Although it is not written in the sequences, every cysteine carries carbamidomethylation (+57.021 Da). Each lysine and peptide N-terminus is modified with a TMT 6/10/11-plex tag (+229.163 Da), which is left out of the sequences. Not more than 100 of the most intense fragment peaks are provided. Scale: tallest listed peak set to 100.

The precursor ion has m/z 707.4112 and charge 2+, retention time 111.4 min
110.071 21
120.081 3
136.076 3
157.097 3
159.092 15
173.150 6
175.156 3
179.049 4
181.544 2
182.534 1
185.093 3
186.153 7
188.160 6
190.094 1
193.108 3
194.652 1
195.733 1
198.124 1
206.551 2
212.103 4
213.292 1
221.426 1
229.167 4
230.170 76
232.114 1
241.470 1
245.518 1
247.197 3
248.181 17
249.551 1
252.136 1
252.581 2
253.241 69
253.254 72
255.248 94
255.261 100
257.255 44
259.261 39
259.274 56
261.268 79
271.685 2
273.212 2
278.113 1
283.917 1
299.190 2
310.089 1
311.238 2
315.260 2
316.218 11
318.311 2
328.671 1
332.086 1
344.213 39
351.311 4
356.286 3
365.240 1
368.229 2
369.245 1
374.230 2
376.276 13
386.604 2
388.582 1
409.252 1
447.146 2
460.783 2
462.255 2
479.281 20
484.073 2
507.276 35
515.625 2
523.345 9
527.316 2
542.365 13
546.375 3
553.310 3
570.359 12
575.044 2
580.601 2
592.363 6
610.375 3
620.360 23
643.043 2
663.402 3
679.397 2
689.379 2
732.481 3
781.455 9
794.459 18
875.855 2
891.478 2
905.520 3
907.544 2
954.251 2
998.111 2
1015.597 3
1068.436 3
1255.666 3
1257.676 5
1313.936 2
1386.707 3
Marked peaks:
mz,ion
120.081,immonium F
136.076,immonium Y
230.170,tag ion
316.218,a1
344.213,b1
376.276,y1
479.281,a2
507.276,b2
523.345,y2
592.363,a3
610.375,y3
620.360,b3
689.379,b4-H2O
794.459,y5
891.478,b6
907.544,y6
Peptide call: NYLSPSFK
Match confidence: probable, 95%
Formula: C61[13C]8H106N12[15N]2O17; Precursor error: +0.6 ppm; Protein match: UDP-glucose:glycoprotein glucosyltransferase (MGAL_10B055210, A0A8B6CDP2); Protein's organism: Mytilus galloprovincialis; Stretches of unproven order: S4-P5

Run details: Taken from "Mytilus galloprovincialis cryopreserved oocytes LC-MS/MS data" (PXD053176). organism=Mytilus galloprovincialis. Digested with trypsin. For these measurements the instrument was LTQ Orbitrap Elite.